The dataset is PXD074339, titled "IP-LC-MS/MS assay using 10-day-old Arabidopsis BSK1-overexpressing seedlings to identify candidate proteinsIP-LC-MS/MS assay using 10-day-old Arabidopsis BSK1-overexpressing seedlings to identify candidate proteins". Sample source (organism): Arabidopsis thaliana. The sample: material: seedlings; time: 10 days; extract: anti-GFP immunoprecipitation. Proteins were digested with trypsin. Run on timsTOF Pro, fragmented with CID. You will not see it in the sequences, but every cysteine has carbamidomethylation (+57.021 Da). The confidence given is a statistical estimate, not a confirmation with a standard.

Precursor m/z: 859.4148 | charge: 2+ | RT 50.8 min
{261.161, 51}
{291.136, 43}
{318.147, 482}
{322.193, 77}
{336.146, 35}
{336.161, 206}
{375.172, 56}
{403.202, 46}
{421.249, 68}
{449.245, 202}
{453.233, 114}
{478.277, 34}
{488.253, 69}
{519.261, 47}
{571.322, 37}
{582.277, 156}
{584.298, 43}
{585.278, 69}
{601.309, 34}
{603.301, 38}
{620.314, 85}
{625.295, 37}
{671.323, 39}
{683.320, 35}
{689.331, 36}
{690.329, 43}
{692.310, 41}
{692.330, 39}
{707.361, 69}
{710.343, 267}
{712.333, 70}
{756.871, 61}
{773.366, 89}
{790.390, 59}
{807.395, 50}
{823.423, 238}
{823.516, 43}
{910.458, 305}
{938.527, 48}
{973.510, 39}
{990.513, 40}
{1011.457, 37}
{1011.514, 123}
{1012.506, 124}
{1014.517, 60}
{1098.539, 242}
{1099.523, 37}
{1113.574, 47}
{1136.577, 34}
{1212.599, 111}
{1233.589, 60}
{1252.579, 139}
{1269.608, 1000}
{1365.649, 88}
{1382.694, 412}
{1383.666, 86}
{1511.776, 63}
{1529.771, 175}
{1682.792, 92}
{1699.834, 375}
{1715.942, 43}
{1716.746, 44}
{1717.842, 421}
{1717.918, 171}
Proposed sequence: STFIGNSTSIQEMFR
How sure: confident
Calculated monoisotopic mass: 1716.8141 Da
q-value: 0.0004
Precursor neutral mass: 1716.815 Da
Cleavage: one end was not made by the enzyme
Order taken from the database: S1-T2, F14-R15
Assignments:
{261.161, 51} [int. FI]
{291.136, 43} [unassigned]
{318.147, 482} [b3-H2O]
{322.193, 77} [y2]
{336.146, 35} [unassigned]
{336.161, 206} [b3]
{375.172, 56} [unassigned]
{403.202, 46} [unassigned]
{421.249, 68} [a4]
{449.245, 202} [b4]
{453.233, 114} [y3]
{478.277, 34} [unassigned]
{488.253, 69} [b5-H2O]
{519.261, 47} [unassigned]
{571.322, 37} [unassigned]
{582.277, 156} [y4]
{584.298, 43} [unassigned]
{585.278, 69} [unassigned]
{601.309, 34} [unassigned]
{603.301, 38} [unassigned]
{620.314, 85} [b6]
{625.295, 37} [unassigned]
{671.323, 39} [unassigned]
{683.320, 35} [unassigned]
{689.331, 36} [b7-H2O]
{690.329, 43} [b7-NH3]
{692.310, 41} [unassigned]
{692.330, 39} [y5-H2O]
{707.361, 69} [unassigned]
{710.343, 267} [y5]
{712.333, 70} [unassigned]
{756.871, 61} [y13-NH3++]
{773.366, 89} [unassigned]
{790.390, 59} [b8-H2O]
{807.395, 50} [y14-NH3++]
{823.423, 238} [y6]
{823.516, 43} [unassigned]
{910.458, 305} [y7]
{938.527, 48} [unassigned]
{973.510, 39} [unassigned]
{990.513, 40} [b10-H2O]
{1011.457, 37} [unassigned]
{1011.514, 123} [y8]
{1012.506, 124} [unassigned]
{1014.517, 60} [unassigned]
{1098.539, 242} [y9]
{1099.523, 37} [unassigned]
{1113.574, 47} [unassigned]
{1136.577, 34} [b11]
{1212.599, 111} [y10]
{1233.589, 60} [unassigned]
{1252.579, 139} [y11-NH3]
{1269.608, 1000} [y11]
{1365.649, 88} [y12-NH3]
{1382.694, 412} [y12]
{1383.666, 86} [unassigned]
{1511.776, 63} [y13-H2O]
{1529.771, 175} [y13]
{1682.792, 92} [unassigned]
{1699.834, 375} [unassigned]
{1715.942, 43} [unassigned]
{1716.746, 44} [unassigned]
{1717.842, 421} [precursor]
{1717.918, 171} [unassigned]